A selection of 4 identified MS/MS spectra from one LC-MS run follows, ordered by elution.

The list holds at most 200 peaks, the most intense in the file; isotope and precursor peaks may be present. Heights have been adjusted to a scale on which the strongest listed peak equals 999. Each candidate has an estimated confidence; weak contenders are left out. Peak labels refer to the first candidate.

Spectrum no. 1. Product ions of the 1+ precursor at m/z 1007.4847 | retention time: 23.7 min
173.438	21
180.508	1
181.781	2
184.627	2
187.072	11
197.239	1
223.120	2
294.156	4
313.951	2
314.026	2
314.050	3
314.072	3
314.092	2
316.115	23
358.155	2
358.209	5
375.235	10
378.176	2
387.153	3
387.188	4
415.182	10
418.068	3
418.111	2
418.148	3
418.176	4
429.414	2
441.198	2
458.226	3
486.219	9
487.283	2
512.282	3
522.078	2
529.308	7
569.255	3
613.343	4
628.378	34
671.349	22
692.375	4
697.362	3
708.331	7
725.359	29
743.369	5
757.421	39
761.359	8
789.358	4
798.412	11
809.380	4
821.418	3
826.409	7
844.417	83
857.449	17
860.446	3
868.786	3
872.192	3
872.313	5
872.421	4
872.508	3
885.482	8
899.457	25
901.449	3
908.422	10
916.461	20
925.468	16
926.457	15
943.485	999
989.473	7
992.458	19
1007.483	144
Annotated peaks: 375.24 y3 +RTV | 692.38 y6 +VAM[Oxidation] | 821.42 y7 +E | 187.07 b2 +GE | 316.12 b3 +E | 415.18 b4 +V | 486.22 b5 +A | 789.36 b7 +M[Oxidation]R | 529.31 y5-CH4SO | 628.38 y6-CH4SO | 757.42 y7-CH4SO | 569.26 b6-CH4SO | 725.36 b7-CH4SO | 826.41 b8-CH4SO | 387.19 a4 | 458.23 a5 | 761.36 a7 | 943.49 precursor-CH4SO | 989.47 precursor-H2O | 1007.48 precursor
ID: GEEVAM[Oxidation]RTV
Confidence: probable, 90%
Runners-up: nothing close

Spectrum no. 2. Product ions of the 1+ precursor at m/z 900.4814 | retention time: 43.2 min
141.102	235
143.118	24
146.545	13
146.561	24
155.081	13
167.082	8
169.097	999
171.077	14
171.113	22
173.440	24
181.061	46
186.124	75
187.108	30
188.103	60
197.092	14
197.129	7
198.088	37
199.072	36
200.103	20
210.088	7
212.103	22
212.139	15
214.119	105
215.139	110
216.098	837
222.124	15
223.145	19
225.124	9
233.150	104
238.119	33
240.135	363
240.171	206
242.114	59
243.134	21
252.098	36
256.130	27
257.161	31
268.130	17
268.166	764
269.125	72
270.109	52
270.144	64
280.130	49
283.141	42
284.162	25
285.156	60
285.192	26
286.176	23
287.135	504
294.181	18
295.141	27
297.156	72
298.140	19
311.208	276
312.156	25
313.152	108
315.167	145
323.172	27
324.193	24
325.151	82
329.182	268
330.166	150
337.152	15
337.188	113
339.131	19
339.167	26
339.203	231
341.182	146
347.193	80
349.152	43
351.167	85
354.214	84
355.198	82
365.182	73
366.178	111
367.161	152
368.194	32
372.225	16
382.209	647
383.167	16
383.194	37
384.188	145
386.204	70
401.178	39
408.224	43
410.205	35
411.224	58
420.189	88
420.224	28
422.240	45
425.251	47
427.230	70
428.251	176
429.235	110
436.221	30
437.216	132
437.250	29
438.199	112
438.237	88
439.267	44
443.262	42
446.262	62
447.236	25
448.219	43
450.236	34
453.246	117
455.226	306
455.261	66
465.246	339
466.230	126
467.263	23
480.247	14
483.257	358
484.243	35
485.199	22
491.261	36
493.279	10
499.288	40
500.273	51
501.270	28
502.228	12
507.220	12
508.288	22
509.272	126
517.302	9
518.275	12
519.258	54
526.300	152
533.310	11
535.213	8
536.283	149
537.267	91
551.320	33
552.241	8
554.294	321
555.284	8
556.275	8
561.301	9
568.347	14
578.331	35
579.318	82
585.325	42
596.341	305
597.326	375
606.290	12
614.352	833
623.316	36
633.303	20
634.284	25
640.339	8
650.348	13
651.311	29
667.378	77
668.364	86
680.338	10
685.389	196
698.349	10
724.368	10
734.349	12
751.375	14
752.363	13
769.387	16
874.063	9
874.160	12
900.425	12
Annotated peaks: 233.15 y2 +TL | 347.19 y3 +N | 446.26 y4 +V | 517.30 y5 +A | 614.35 y6 +P | 685.39 y7 +A | 216.10 b2 +SQ | 287.14 b3 +A | 384.19 b4 +P | 455.23 b5 +A | 554.29 b6 +V | 769.39 b8 +NT | 215.14 y2-H2O | 329.18 y3-H2O | 428.25 y4-H2O | 429.24 y4-NH3 | 499.29 y5-H2O | 500.27 y5-NH3 | 596.34 y6-H2O | 597.33 y6-NH3 | 667.38 y7-H2O | 668.36 y7-NH3 | 366.18 b4-H2O | 367.16 b4-NH3 | 437.22 b5-H2O | 438.20 b5-NH3 | 536.28 b6-H2O | 537.27 b6-NH3 | 651.31 b7-NH3 | 751.38 b8-H2O | 752.36 b8-NH3 | 188.10 a2 | 427.23 a5 | 526.30 a6 | 240.14 internal-APA | 268.17 internal-PAV | 285.16 internal-AVN | 297.16 internal-QAP | 315.17 internal-VNT | 339.20 internal-APAV | 368.19 internal-QAPA | 382.21 internal-PAVN | 386.20 internal-AVNT | 483.26 internal-PAVNT
ID: SQAPAVNTL
Confidence: secure, 99%
Runners-up: nothing close

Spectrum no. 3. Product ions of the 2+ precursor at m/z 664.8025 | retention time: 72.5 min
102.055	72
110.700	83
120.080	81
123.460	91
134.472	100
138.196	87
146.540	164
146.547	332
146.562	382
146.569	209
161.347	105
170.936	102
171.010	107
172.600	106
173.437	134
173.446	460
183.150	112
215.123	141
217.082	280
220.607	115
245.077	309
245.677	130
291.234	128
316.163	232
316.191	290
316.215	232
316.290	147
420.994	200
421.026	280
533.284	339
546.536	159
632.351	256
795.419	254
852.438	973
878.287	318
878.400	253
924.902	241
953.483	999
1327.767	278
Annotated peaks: 533.28 y4 | 632.35 y5 +V | 795.42 y6 +Y | 852.44 y7 +G | 953.48 y8 +T | 245.08 b2 +DE | 217.08 a2 | 102.06 imm E
ID: DEMTGYVATRW
Confidence: secure, 99%
Runners-up: nothing close

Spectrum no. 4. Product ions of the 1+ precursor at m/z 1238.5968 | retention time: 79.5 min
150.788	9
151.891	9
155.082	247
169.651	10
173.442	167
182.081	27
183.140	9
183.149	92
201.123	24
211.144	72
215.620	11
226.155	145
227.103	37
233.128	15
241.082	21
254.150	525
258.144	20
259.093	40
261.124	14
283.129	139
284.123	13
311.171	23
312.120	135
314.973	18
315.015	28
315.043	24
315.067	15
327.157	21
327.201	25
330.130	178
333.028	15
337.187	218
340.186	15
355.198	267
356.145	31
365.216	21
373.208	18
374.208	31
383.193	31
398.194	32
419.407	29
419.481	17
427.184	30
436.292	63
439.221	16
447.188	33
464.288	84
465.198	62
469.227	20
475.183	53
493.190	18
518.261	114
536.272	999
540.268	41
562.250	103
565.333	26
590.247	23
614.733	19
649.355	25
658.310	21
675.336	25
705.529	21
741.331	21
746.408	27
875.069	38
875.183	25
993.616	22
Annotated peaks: 182.08 y1 +Y | 283.13 y2 +T | 439.22 y4 +GV | 536.27 y5 +P | 649.36 y6 +L | 746.41 y7 +P | 259.09 b2 +EE | 330.13 b3 +A | 493.19 b4 +Y | 590.25 b5 +P | 518.26 y5-H2O | 465.20 a4 | 562.25 a5 | 254.15 internal-PGV | 258.14 internal-GVT | 355.20 internal-PGVT | 365.22 internal-PLPG | 374.21 internal-YPL | 464.29 internal-PLPGV | 565.33 internal-PLPGVT
ID: EEAYPLPGVTY
Confidence: secure, 99%
Runners-up: nothing close

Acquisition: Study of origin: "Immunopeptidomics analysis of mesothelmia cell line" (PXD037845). Sample source (organism): Homo sapiens. Peptides analyzed as is, no protease digest. What were the spectra measured on? Orbitrap Fusion.